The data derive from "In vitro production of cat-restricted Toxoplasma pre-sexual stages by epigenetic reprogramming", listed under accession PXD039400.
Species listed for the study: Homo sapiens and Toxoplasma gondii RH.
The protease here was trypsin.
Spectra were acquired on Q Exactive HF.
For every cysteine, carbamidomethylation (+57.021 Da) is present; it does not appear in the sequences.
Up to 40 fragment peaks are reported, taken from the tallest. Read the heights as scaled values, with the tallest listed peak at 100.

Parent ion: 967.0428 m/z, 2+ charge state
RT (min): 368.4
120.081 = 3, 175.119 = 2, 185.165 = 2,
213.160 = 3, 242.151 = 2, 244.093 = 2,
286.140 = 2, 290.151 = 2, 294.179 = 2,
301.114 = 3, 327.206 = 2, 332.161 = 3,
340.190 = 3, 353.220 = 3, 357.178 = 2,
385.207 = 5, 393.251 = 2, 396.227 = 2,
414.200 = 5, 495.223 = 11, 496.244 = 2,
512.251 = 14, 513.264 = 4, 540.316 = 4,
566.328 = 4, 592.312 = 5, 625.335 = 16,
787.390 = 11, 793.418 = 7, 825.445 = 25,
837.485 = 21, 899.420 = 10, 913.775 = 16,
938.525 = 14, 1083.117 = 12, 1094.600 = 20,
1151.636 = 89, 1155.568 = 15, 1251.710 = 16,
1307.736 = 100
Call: VLGDQLGVGGVISLLW[Dioxidation]FK
ID confidence: 90%
Mods: dioxidation on W16
Theoretical neutral mass: 1932.0720 Da
Precursor mass error: -0.5 ppm
Cleavages seen: 10 of 17
Protein: ATP citrate synthase (BN1205_064300, B9Q7D3)
Location: 1037-1054
Measured neutral mass: 1932.071 Da
Matched peaks: y2 (294.179) | y3 (512.251) | y4 (625.335) | y6 (825.445) | y7 (938.525) | y10 (1151.636) | y12 (1307.736) | b2 (213.160) | b4 (385.207) | b5 (513.264) | y3-17 (495.223) | b5-17 (496.244) | a2 (185.165) | int(QL) (242.151) | int(DQ) (244.093) | int(LGD) (286.140) | int(GDQ) (301.114) | int(LW[Dioxidation]) (332.161) | int(DQL) (357.178) | int(LLW[Dioxidation]F) (592.312) | immonium F (120.081)